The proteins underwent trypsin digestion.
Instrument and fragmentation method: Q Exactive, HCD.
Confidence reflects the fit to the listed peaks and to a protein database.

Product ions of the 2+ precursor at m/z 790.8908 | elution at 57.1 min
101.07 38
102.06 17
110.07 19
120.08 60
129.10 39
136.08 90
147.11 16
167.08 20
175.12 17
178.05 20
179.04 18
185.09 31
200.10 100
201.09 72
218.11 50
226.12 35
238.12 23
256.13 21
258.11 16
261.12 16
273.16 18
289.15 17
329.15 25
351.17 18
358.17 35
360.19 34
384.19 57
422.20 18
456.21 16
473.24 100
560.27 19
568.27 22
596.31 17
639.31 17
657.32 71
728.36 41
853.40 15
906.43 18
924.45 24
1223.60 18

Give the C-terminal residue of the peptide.
A, alanine.

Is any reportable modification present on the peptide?
No reportable modification.

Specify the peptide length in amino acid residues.
It has 15 residues.

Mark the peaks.
101.07 imm. Q
102.06 imm. E
120.08 imm. F
136.08 imm. Y
167.08 internal PS-H2O
185.09 internal PS
200.10 y2-H2O
201.09 y2-NH3
218.11 y2
238.12 internal APS-H2O
256.13 internal APS
258.11 internal QE
289.15 y3
329.15 internal AQE
358.17 y4-H2O
360.19 b3-H2O
384.19 internal PSAQ
456.21 y5-NH3
473.24 y5
560.27 y6
596.31 b5
639.31 y7-H2O
657.32 y7
728.36 y8
853.40 b7
906.43 b8-H2O
924.45 b8

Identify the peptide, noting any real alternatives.
* LTYFAQEAPSPSAQA [99%]

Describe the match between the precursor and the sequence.
The mass error is +9.6 ppm, as the calculated m/z is 790.8832.

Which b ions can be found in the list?
b5, b7 and b8.

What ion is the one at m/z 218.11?
m/z 218.11: y2, the last 2 residues (QA), charge 1+.

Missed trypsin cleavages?
Missed sites: 0.